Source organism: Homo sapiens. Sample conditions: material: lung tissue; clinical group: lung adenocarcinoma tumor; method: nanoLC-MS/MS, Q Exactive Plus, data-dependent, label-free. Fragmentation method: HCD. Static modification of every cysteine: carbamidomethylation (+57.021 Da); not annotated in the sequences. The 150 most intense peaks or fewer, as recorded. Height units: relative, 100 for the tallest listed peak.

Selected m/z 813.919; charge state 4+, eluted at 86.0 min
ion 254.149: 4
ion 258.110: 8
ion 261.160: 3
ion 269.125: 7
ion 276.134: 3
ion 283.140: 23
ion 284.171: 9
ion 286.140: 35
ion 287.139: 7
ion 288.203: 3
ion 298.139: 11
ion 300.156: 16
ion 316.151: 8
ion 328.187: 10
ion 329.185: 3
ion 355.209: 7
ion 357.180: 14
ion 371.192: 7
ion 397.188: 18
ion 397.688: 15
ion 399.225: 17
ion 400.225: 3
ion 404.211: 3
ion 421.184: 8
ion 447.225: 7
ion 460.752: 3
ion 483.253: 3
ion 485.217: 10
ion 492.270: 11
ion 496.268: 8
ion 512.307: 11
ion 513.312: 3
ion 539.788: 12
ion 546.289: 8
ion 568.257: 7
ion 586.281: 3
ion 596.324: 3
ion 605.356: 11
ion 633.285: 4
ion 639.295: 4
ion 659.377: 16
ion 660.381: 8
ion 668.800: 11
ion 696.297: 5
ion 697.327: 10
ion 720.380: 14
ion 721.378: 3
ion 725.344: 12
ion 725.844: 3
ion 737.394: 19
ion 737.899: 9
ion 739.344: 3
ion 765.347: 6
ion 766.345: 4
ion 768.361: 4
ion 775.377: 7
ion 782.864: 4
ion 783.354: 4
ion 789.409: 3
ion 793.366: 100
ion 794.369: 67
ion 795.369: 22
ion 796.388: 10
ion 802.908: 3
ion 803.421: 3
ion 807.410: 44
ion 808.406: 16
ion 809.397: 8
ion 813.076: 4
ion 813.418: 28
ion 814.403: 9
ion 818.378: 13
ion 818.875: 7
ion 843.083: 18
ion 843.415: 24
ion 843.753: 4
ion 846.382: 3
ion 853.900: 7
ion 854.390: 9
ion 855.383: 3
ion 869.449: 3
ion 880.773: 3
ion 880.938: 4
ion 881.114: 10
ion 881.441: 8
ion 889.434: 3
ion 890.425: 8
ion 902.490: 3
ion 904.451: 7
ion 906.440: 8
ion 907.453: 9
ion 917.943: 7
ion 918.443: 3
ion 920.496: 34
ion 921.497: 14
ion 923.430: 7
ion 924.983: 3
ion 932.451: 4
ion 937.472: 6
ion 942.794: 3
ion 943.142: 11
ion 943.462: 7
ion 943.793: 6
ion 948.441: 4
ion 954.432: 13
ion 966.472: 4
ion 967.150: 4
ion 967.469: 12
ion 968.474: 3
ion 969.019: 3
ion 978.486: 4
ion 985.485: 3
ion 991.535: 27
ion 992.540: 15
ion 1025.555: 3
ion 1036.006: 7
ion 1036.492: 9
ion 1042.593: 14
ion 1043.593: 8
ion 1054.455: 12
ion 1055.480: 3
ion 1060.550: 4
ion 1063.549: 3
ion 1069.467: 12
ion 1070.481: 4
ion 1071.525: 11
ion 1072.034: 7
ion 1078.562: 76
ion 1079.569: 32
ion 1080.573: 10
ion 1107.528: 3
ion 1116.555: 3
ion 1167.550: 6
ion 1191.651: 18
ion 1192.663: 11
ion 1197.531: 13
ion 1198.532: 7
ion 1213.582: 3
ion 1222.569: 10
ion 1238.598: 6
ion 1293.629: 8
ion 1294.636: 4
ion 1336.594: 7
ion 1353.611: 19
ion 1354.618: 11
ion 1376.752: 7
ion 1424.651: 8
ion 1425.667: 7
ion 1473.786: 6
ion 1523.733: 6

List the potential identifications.
KKVADALTNAVAHVDDMPNALSALSDLHAHK (0.90)

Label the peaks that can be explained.
258.11 -> int(ADA), 283.14 -> int(PNA), 284.17 -> y2, 286.14 -> int(VAD), 298.14 -> int(LSD-H2O), 300.16 -> int(DAL), 316.15 -> int(LSD), 329.19 -> int(LTN), 355.21 -> y3, 357.18 -> int(VADA), 371.19 -> int(ADAL), 404.21 -> y7++, 460.75 -> y8++, 483.25 -> int(PNALS), 492.27 -> y4, 496.27 -> y9++, 539.79 -> y10++, 596.32 -> y11++, 605.36 -> y5, 720.38 -> y6, 721.38 -> y6 M+1, 737.39 -> y14++, 737.90 -> y14++ M+1, 789.41 -> y7-H2O, 802.91 -> y15++, 807.41 -> y7, 809.40 -> y23+++, 843.08 -> y24+++, 843.42 -> y24+++ M+1, 843.75 -> y24+++ M+2, 880.77 -> y25+++, 902.49 -> y8-H2O, 904.45 -> y26+++, 917.94 -> y17++, 918.44 -> y17++ M+1, 920.50 -> y8, 921.50 -> y8 M+1, 942.79 -> y27+++, 966.47 -> y28+++, 967.47 -> y18++, 991.54 -> y9, 992.54 -> y9 M+1, 1036.01 -> y19++, 1060.55 -> y10-H2O, 1071.53 -> y20++, 1072.03 -> y20++ M+1, 1078.56 -> y10, 1079.57 -> y10 M+1, 1080.57 -> y10 M+2, 1191.65 -> y11, 1192.66 -> y11 M+1, 1213.58 -> y23++, 1376.75 -> y13, 1473.79 -> y14